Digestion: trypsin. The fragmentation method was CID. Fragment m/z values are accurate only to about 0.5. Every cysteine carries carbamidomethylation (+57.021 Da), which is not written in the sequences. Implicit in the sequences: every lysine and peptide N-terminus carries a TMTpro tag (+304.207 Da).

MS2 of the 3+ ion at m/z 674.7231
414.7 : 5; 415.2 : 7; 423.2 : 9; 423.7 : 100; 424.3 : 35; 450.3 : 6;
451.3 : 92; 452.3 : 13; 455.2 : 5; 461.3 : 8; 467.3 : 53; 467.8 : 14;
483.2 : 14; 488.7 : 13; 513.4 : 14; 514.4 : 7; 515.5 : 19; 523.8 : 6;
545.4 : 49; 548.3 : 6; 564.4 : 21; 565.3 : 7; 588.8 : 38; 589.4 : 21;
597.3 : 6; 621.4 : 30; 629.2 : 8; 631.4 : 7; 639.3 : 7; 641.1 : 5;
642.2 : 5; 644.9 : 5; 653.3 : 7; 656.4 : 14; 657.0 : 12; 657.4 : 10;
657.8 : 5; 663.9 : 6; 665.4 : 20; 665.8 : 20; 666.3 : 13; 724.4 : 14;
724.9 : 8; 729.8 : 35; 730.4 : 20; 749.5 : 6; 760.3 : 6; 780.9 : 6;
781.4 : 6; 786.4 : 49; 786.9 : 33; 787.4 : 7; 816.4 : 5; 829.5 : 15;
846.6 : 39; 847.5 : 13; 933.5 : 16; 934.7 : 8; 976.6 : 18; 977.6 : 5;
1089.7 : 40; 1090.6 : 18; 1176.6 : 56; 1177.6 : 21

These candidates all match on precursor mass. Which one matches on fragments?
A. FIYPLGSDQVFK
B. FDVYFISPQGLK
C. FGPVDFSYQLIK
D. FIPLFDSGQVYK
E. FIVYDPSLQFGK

FDVYFISPQGLK, listed as B.

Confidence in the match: 99%
What each peak is:
y_5^2: 423.7
a_1: 424.3
y_1: 451.3
y_6^2: 467.3
b_5^2: 488.7
y_7^2: 523.8
b_6^2: 545.4
y_2: 564.4
y_2 M+1: 565.3
b_7^2: 588.8
y_3: 621.4
b_10^2: 729.8
y_4: 749.5
b_11^2: 786.9
b_4: 829.5
y_5: 846.6
y_5 M+1: 847.5
y_6: 933.5
y_6 M+1: 934.7
b_5: 976.6
b_5 M+1: 977.6
b_6: 1089.7
b_6 M+1: 1090.6
b_7: 1176.6
b_7 M+1: 1177.6